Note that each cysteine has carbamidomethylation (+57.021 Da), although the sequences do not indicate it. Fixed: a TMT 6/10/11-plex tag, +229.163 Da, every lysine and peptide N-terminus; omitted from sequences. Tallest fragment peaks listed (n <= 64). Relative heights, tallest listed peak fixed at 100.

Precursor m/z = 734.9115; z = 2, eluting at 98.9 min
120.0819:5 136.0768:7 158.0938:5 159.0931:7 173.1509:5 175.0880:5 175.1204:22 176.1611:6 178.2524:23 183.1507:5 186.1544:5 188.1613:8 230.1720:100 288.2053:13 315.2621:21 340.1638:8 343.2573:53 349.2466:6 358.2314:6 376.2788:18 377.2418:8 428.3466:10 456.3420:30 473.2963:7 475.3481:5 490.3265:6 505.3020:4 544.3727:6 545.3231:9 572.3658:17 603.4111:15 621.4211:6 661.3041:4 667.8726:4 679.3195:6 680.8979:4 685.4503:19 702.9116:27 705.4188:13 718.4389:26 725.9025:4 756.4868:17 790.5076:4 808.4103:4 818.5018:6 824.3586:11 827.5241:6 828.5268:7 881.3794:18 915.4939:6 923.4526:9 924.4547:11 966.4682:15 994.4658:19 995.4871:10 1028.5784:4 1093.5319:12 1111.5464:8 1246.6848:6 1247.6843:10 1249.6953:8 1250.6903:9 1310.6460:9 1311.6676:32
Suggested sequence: FLTNLM[Oxidation]SEIR
Assignment confidence: 90%
Modified residues: oxidation on M6; Elemental formula: C62[13C]4H110N15[15N]O19S; Precursor error: +8.6 ppm; Share of listed intensity explained: 29%; Cleavages seen: 6 of 9; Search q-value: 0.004
What each peak is: imm F (120.0819); y1-NH3+ (158.0938); y1+ (175.1204); cleaved tag (230.1720); y2+ (288.2053); a1+ (349.2466); b1+ (377.2418); b2+ (490.3265); p-CH4SO++ (702.9116); b4+ (705.4188); p-H2O++ (725.9025); a5+ (790.5076); b5+ (818.5018); y8-CH4SO+ (915.4939); y9-CH4SO+ (1028.5784)

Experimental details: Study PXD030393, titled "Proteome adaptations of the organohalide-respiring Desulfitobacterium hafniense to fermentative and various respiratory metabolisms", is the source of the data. The sample is from Desulfitobacterium hafniense DCB-2. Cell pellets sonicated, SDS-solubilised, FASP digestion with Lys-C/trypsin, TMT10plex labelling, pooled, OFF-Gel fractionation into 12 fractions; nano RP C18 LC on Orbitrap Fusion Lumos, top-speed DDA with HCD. Conditions of this sample: strain: DCB-2; material: cells; extract: OFF-Gel peptide fraction; fraction: 07. Protein digestion was performed with trypsin. Setup: Orbitrap Fusion Lumos, HCD.